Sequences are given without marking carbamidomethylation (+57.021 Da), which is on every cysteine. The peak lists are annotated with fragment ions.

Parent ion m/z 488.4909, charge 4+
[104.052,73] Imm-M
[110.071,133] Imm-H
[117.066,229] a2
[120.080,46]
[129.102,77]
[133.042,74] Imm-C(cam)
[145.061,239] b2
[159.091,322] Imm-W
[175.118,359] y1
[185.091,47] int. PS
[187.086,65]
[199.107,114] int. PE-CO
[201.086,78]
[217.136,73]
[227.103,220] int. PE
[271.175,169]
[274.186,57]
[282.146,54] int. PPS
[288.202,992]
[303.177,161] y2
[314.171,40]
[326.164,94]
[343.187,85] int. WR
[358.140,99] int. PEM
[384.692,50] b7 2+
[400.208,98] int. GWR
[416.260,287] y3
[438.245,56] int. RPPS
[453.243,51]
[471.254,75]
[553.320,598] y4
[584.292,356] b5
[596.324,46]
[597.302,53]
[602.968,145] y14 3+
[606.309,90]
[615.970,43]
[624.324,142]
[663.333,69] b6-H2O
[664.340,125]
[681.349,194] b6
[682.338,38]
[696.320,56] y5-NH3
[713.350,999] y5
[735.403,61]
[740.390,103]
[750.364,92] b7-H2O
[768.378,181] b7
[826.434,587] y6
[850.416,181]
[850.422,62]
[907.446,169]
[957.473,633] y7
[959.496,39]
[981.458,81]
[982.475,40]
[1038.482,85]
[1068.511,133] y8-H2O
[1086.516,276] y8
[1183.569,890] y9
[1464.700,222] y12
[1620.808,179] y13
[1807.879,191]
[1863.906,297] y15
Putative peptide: SGWRPPSPEMLCHLQR
Conf.: 0.99
Alternative assignments: none
Formula: C84H131N27O23S2; Calculated monoisotopic mass: 1949.9353 Da; Precursor mass error: -0.4 ppm; Explained intensity: 72%; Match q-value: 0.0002

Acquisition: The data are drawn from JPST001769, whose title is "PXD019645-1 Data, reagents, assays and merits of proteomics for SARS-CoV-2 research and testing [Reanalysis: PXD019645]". Digestion of the proteins employed trypsin. Measurements were performed with Orbitrap Fusion Lumos as the instrument.